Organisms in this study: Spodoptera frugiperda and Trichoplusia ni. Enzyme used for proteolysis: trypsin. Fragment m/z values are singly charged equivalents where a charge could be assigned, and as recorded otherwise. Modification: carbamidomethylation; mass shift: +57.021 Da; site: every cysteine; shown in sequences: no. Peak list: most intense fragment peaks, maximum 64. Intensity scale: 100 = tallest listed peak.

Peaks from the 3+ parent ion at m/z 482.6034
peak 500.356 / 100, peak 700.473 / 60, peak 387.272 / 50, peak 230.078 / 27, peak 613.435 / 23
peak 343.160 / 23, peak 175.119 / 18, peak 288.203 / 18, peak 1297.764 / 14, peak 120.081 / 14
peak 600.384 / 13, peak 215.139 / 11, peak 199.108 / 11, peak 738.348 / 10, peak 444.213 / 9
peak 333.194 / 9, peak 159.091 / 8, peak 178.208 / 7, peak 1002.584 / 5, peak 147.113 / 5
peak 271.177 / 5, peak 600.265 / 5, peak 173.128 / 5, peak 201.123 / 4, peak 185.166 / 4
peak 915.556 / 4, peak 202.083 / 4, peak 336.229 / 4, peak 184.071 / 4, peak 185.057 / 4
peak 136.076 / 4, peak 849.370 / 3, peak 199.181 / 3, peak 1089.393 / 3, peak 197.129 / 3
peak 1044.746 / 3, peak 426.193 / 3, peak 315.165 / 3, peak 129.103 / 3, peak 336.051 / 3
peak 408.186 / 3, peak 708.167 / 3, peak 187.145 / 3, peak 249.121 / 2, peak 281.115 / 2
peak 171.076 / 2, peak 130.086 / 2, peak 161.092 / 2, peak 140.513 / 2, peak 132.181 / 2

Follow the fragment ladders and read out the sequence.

Charge 3+ and m/z 482.6034 put the neutral mass of the precursor at 1444.788 Da.

The y ladder begins at 19.018 (water plus a proton) and is read from the C-terminus:
y1 175.119: +156.101 = R
y2 288.203: +113.084 = L/I
y3 387.272: +99.069 = V
y4 500.356: +113.084 = L/I
y5 613.435: +113.079 = L/I
y6 700.473: +87.038 = S
y8 915.556: +215.083 = a gap that fits N + T, or Q + S (order open)
Subtract the last y ion from the whole peptide (MH+): 530.24 = an open gap

The b ladder begins at 1.007 (a proton) and is read from the N-terminus:
b2 230.078: +229.071 = a gap that fits D + N (order open)
b3 343.160: +113.082 = L/I
b4 444.213: +101.053 = T

Joining the ladders at b 444.213 and y 915.556: 87.03 = S

Putting the steps together: (229.071 Da)LTS(215.083 Da)SLLVLR. This is not a full sequence. L = Leu or Ile.

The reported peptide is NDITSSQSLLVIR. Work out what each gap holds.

Gap 229.071 -> ND (229.070)
Gap 215.083 -> SQ (215.091)
Its calculated mass is 1444.789 Da, and the precursor gives 1444.788.

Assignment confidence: high
Labelled peaks:
- y1, 175.12
- y2, 288.20
- y3, 387.27
- y4, 500.36
- y5, 613.44
- y6, 700.47
- y8, 915.56
- b2, 230.08
- b3, 343.16
- b4, 444.21
- y2-NH3, 271.18
- b4-H2O, 426.19
- b6-H2O, 600.27
- a2, 202.08
- a3, 315.17
- internal SL-CO, 173.13
- internal IT-CO, 187.15
- internal IT-H2O, 197.13
- internal SL, 201.12
- internal IT, 215.14